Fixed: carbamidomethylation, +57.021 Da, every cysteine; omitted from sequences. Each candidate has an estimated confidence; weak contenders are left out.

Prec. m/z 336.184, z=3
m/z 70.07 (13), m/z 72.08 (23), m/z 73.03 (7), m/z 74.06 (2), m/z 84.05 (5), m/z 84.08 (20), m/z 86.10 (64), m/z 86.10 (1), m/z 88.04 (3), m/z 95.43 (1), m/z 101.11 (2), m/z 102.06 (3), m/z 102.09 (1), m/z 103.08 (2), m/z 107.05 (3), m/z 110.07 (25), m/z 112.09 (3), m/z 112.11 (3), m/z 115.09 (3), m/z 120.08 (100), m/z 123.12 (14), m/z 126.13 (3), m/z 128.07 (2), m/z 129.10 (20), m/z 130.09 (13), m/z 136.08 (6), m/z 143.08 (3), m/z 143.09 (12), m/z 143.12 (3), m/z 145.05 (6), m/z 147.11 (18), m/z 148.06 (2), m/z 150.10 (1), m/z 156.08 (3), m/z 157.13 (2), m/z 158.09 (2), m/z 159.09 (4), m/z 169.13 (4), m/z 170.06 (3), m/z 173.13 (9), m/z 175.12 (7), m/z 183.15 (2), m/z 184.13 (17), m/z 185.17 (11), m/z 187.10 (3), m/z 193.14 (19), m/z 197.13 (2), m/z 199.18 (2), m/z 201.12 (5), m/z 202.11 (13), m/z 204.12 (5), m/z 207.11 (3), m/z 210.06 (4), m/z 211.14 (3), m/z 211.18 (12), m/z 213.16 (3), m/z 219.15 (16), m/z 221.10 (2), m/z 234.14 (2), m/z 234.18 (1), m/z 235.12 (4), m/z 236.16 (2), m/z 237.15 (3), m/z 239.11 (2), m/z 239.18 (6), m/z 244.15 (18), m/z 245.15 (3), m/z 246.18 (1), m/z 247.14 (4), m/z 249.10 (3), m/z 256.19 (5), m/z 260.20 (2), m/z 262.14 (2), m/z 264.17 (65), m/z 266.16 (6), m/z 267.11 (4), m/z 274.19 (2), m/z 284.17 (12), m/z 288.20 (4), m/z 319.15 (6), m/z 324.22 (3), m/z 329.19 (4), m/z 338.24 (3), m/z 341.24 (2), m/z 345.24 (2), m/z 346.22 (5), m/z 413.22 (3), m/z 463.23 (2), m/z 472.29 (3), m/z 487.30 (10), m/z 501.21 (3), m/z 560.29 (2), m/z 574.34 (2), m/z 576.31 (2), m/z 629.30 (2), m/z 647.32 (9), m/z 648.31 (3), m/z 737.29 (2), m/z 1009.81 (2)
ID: FVLSFEHK
How sure: almost certain, 99%
Alternatives: none close
Mods: none
Molecular formula: C49H71N11O12
Cleavages seen: 6 of 7
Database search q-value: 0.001
Measured neutral mass: 1005.530 Da
Residues whose order the peaks leave open: F1-V2
Ion assignments: immonium V 72.08 | y1++ 74.06 | immonium E-H2O 84.05 | immonium K-NH3 84.08 | immonium L/I 86.10 | immonium K 101.11 | immonium E 102.06 | immonium H 110.07 | immonium F 120.08 | y1-H2O 129.10 | y1-NH3 130.09 | y1 147.11 | y3++ 207.11 | a2 219.15 | b2 247.14 | y2-H2O 266.16 | y2 284.17 | y3 413.22 | int SFEH 501.21 | y4 560.29 | b5-H2O 576.31 | y5-H2O 629.30 | y5 647.32

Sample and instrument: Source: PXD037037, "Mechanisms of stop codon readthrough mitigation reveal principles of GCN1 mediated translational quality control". The study's record names Caenorhabditis elegans and Homo sapiens. For digestion, trypsin was used. Fragmentation was carried out by HCD, with Q Exactive HF as the instrument.